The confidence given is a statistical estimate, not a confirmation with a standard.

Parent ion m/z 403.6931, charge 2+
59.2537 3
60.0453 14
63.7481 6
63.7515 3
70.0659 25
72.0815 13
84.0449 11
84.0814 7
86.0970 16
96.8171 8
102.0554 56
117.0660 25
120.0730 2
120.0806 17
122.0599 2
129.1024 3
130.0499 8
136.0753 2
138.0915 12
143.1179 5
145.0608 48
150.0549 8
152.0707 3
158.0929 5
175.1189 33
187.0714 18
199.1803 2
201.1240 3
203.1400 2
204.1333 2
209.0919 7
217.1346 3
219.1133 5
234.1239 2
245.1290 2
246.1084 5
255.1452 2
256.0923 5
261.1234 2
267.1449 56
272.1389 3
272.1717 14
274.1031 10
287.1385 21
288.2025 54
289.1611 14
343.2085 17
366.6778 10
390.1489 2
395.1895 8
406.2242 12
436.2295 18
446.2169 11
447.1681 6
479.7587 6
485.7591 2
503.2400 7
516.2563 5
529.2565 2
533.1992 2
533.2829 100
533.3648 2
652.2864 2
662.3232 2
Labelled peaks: 175.1189 -> y1, 289.1611 -> y2, 436.2295 -> y3, 533.2829 -> y4, 267.1449 -> y4 2+, 662.3232 -> y5, 145.0608 -> b2, 274.1031 -> b3, 158.0929 -> y1-NH3, 516.2563 -> y4-NH3, 256.0923 -> b3-H2O, 60.0453 -> a1, 117.0660 -> a2, 246.1084 -> a3, 187.0714 -> internal GE, 217.1346 -> internal PF-CO, 245.1290 -> internal PF, 70.0659 -> immonium P, 84.0449 -> immonium E-H2O, 102.0554 -> immonium E, 120.0806 -> immonium F
What it could be:
1) SGEPFNR | almost certain
Precursor mass error: -0.3 ppm; Intensity explained: 60%; Bond coverage: 5 of 6; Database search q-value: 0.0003; Precursor neutral mass: 805.372 Da; Order not shown by the fragments: S1-G2

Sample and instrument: Sample details: organism: Synechococcus; treatment: uninfected. For digestion, trypsin was used. Fragmentation by HCD; spectra measured on Q Exactive.